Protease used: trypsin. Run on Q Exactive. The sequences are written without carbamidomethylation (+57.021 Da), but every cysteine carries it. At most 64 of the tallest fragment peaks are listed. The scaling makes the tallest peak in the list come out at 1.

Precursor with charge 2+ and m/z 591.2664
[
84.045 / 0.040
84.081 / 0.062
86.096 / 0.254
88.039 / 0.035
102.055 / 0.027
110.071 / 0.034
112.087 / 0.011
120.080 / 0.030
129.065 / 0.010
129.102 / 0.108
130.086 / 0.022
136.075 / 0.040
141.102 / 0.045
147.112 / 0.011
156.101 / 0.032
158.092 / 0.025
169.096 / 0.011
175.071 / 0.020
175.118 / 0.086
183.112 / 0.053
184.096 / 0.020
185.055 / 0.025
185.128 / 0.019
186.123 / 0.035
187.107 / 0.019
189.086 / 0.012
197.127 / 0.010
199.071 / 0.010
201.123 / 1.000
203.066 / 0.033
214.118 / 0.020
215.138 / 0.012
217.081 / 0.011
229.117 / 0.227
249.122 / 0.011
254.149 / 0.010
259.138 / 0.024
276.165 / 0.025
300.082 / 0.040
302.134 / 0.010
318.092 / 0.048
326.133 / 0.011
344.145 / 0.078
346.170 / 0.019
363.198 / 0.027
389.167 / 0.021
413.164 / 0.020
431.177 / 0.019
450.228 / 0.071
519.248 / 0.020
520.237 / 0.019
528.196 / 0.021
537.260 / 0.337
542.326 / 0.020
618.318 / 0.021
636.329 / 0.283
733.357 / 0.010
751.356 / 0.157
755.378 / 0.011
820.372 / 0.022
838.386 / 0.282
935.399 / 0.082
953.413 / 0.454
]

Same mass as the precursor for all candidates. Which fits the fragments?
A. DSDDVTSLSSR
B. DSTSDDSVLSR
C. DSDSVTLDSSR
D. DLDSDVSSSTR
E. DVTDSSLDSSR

Choice D, DLDSDVSSSTR.

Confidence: 99%
Fragment ions: {"86.096": "L/I immonium", "88.039": "a_1", "112.087": "R-NH3 immonium", "158.092": "y_1-NH3", "169.096": "VS-H2O internal", "175.071": "SS internal", "175.118": "y_1", "185.055": "DS-H2O internal", "187.107": "VS internal", "189.086": "ST internal", "201.123": "a_2", "203.066": "DS internal", "229.117": "b_2", "259.138": "y_2-NH3", "276.165": "y_2", "300.082": "DSD-H2O internal", "302.134": "SDV internal", "318.092": "DSD internal", "326.133": "b_3-H2O", "344.145": "b_3", "346.170": "y_3-NH3", "363.198": "y_3", "389.167": "SDVS internal", "413.164": "b_4-H2O", "431.177": "b_4", "450.228": "y_4", "519.248": "y_5-H2O", "520.237": "y_5-NH3", "528.196": "b_5-H2O", "537.260": "y_5", "618.318": "y_6-H2O", "636.329": "y_6", "751.356": "y_7", "820.372": "y_8-H2O", "838.386": "y_8", "935.399": "y_9-H2O", "953.413": "y_9"}